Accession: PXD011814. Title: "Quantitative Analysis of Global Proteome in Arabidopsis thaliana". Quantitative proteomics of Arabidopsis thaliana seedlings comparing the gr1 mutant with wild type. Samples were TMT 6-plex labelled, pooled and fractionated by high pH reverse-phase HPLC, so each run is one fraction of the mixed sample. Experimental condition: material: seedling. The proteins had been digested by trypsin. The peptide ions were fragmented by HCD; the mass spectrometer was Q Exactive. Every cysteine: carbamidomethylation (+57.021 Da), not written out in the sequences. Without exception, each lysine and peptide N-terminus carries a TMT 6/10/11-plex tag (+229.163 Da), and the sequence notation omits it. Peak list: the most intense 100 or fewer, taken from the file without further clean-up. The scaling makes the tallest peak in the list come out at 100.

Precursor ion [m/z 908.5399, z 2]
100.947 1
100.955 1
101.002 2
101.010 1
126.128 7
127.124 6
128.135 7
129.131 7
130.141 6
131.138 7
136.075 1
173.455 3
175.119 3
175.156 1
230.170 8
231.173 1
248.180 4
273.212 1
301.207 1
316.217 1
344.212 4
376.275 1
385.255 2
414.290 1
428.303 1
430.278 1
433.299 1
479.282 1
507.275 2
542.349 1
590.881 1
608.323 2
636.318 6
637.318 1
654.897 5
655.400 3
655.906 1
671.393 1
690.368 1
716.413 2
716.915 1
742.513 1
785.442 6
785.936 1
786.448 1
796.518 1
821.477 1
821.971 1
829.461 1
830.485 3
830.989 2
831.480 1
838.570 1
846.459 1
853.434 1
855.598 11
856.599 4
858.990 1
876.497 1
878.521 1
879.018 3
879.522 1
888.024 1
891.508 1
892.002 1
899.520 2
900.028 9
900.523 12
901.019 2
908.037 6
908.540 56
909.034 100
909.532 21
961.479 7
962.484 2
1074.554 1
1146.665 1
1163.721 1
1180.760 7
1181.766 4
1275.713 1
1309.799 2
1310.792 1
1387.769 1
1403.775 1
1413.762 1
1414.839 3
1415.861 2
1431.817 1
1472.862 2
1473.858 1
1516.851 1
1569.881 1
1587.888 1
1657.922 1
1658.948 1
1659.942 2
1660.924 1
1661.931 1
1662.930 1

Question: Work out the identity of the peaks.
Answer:
prec²⁺ iso1: 909.034
prec²⁺: 908.540
prec²⁺ iso2: 909.532
prec-NH3²⁺ iso1: 900.523
y5: 855.598
prec-NH3²⁺: 900.028
cleaved tag: 230.170
reporter: 126.128
reporter: 128.135
b6: 961.479
y8: 1180.760
reporter: 131.138
reporter: 129.131
b3: 636.318
reporter: 127.124
reporter: 130.141
b1: 344.212
y8 iso1: 1181.766
y5 iso1: 856.599
y1: 175.119
prec-NH3²⁺ iso2: 901.019
b6 iso1: 962.484
a3: 608.323
b2: 507.275
y3: 385.255
y10: 1472.862
y9: 1309.799
b8²⁺: 716.413
b3 iso1: 637.318
a2: 479.282
b10²⁺: 821.477
y8²⁺: 590.881
y7²⁺: 542.349
Imm-Y: 136.075
y9 iso1: 1310.792
y5-NH3: 838.570
y10 iso1: 1473.858
y5²⁺: 428.303
y8-NH3: 1163.721
y4: 742.513
b8²⁺ iso1: 716.915
a1: 316.217
b7: 1074.554
cleaved tag iso1: 231.173
b8: 1431.817
b5: 846.459

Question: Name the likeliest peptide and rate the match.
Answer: NYEPLDLKPLR - almost certain, 99%

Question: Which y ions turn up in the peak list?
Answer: y1, y3, y4, y5, y7, y8, y9 and y10.

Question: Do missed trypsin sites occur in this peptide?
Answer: No site was missed.